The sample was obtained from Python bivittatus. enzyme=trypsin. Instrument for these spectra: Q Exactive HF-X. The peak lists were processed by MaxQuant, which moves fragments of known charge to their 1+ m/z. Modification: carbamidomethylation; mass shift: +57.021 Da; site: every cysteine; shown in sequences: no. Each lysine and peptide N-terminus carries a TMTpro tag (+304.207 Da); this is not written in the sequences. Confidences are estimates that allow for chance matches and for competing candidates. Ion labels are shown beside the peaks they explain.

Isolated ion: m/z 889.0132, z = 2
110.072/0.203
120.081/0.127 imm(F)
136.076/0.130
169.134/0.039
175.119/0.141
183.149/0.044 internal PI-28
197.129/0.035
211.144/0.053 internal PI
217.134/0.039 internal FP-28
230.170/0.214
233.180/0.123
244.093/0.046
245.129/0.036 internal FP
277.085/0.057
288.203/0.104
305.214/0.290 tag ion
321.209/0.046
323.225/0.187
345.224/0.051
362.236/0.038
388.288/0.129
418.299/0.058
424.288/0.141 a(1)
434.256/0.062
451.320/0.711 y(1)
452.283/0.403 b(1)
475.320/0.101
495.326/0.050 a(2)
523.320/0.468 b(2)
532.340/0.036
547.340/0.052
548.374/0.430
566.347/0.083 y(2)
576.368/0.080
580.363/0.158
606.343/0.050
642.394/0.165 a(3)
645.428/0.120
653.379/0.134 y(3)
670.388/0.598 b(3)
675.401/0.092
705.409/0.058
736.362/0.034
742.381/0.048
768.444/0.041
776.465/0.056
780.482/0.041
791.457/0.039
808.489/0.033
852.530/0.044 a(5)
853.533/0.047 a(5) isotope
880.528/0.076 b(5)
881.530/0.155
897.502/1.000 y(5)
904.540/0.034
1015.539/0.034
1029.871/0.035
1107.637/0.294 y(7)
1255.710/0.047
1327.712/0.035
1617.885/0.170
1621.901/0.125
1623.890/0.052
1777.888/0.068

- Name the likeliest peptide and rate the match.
  FAFPIPFSDK (confidence 99%)

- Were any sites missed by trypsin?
  No site was missed.